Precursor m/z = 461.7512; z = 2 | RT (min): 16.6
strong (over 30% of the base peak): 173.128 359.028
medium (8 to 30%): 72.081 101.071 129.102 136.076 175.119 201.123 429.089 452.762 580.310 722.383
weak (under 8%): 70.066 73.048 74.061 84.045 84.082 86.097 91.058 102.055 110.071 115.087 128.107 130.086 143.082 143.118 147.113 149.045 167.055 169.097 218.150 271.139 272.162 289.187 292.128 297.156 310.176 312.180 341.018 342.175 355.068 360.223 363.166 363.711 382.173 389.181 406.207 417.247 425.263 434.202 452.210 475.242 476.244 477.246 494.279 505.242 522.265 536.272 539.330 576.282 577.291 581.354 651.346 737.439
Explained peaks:
mz,ion
147.113,y1
218.150,y2
289.187,y3
360.223,y4
417.247,y5
580.310,y6
651.346,y7
722.383,y8
201.123,b2
272.162,b3
129.102,y1-H2O
130.086,y1-NH3
74.061,a1
173.128,a2
115.087,int(AA-CO)
143.082,int(AA)
271.139,int(GAAA)
292.128,int(AYG)
363.166,int(AAYG)
72.081,imm. V
84.082,imm. K-NH3
136.076,imm. Y
Proposed peptides:
1. TVAAYGAAAK (confidence 0.99)
Elemental formula: C41H67N11O13; Mass error: -4.5 ppm; Explained intensity: 56%; Bond coverage: 8 of 9; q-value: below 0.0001; Taxon: Frankia alni; Observed mass: 921.488 Da; Order taken from the database: T1-V2

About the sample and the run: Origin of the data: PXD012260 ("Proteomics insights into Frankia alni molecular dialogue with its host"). The sample analysed here came from Frankia alni ACN14a. Sample conditions: strain: ACN14a. Digested with trypsin. The mass spectrometer used for acquisition was Q Exactive.